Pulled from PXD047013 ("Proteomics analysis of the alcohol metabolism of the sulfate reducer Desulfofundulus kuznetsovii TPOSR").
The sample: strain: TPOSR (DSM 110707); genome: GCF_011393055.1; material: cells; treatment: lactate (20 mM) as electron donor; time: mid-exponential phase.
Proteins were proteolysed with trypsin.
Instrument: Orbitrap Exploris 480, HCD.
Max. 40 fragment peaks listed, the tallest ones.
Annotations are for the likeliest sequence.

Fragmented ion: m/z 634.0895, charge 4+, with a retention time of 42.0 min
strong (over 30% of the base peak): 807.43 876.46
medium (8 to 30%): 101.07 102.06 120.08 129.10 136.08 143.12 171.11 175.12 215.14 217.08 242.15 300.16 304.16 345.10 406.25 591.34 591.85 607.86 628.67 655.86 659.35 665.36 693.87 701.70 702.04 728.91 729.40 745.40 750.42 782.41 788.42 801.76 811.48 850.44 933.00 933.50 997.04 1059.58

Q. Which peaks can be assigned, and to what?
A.
175.12	y1 +R
304.16	y2 +E
665.36	y11^2
693.87	y12^2 +G
750.42	y13^2 +L
876.46	y15^2 +HD
933.00	y16^2 +L
997.04	y17^2 +Q
745.40	y19^3 +LQ
788.42	y20^3 +E
807.43	y21^3 +G
171.11	b2 +IG
300.16	b3 +E
143.12	a2
242.15	internal-LQ
101.07	Imm-Q
102.06	Imm-E
933.50	y16^2+i

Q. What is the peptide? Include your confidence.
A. IGELQQLHDLGVSIIRAQEEER - very high

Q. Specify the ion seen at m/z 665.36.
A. You are looking at y11^2 at m/z 665.36, which corresponds to the last 11 residues (VSIIRAQEEER), charge 2+.

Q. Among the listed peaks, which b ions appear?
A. b2 and b3.

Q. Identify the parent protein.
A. Histidine kinase (SAMN02745219_00126, A0A1M6AFG9, Desulfofundulus thermosubterraneus), residues 48 to 69.